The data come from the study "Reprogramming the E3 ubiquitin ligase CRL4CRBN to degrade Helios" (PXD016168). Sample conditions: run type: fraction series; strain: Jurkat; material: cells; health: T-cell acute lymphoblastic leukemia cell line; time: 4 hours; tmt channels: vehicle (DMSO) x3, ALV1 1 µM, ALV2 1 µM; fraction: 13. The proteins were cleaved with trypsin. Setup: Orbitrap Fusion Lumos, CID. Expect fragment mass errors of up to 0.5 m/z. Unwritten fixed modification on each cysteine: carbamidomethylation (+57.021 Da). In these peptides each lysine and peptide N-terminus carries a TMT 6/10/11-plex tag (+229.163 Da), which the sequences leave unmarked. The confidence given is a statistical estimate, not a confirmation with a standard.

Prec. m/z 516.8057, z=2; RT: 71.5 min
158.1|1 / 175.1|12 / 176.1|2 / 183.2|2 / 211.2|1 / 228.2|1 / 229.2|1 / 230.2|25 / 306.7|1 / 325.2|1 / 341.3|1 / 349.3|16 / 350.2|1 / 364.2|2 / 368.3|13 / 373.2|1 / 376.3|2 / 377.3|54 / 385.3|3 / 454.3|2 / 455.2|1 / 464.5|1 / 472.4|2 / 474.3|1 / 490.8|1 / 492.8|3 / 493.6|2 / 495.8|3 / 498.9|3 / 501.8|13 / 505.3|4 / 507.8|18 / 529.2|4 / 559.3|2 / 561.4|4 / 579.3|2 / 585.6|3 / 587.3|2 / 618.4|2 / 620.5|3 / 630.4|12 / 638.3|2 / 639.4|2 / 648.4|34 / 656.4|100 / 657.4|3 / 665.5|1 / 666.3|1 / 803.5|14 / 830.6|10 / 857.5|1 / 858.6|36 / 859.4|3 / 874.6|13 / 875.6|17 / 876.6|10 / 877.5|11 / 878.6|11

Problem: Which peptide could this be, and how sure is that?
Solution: FPSSPLR
Confidence in the match: 0.99

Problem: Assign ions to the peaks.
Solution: 175.1 (y1); 349.3 (a1); 368.3 (y3-NH3); 377.3 (b1); 385.3 (y3); 507.8 (precursor-H2O²⁺); 559.3 (y5); 561.4 (b3); 620.5 (a4); 630.4 (b4-H2O); 648.4 (b4); 656.4 (y6); 657.4 (y6 13C); 858.6 (b6); 859.4 (b6 13C)